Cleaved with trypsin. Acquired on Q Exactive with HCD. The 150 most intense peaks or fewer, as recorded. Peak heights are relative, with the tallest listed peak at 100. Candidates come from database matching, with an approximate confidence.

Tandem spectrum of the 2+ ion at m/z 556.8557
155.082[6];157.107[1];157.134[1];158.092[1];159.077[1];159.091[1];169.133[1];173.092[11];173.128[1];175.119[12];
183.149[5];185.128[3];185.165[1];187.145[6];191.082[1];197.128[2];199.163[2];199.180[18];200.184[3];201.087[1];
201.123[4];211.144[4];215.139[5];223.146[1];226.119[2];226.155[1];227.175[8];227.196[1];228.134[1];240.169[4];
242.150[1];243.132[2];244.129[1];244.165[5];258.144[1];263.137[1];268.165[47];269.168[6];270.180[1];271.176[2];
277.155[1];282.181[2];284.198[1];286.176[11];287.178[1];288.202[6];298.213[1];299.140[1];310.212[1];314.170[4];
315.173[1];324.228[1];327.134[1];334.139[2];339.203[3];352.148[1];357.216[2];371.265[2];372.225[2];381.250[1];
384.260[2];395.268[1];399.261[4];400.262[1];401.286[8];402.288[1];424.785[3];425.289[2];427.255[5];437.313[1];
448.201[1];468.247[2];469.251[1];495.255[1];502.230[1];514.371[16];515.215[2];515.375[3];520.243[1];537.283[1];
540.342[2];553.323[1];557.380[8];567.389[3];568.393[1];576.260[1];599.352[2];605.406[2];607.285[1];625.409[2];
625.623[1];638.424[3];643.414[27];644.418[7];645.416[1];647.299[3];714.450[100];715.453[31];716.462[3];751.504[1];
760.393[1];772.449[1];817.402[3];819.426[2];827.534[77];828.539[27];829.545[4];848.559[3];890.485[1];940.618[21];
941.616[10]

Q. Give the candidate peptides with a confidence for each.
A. ATIIAEILLR [99%]

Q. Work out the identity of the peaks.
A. 155.082: b2-H2O, 157.107: y1-H2O, 157.134: int(IA-CO), 158.092: y1-NH3, 173.092: b2, 175.119: y1, 185.128: int(IA), 187.145: int(TI-CO), 197.128: int(TI-H2O), 199.180: int(II-CO), 200.184: int(II-CO) 13C, 201.087: int(AE), 215.139: int(TI), 227.175: int(II), 243.132: int(EI), 268.165: b3-H2O, 269.168: b3-H2O 13C, 271.176: y2-NH3, 286.176: b3, 287.178: b3 13C, 288.202: y2, 298.213: int(IIA), 314.170: int(IAE), 315.173: int(IAE) 13C, 371.265: a4, 381.250: b4-H2O, 384.260: y3-NH3, 399.261: b4, 400.262: b4 13C, 401.286: y3, 402.288: y3 13C, 427.255: int(IIAE), 514.371: y4, 515.375: y4 13C, 625.409: y5-H2O, 643.414: y5, 644.418: y5 13C, 645.416: y5 13C2, 714.450: y6, 715.453: y6 13C, 716.462: y6 13C2, 827.534: y7, 828.539: y7 13C, 829.545: y7 13C2, 940.618: y8, 941.616: y8 13C

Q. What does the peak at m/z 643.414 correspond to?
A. Identity of m/z 643.414: y5 - the last 5 residues (EILLR), charge 1+.

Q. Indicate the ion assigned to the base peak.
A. m/z 714.450 corresponds to y6, i.e. the last 6 residues (AEILLR), charge 1+.

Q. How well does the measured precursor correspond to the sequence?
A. Calculated m/z 556.8555 implies an error of +0.3 ppm.

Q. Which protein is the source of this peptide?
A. Potassium channel protein (kch, O67715), residues 343 to 352.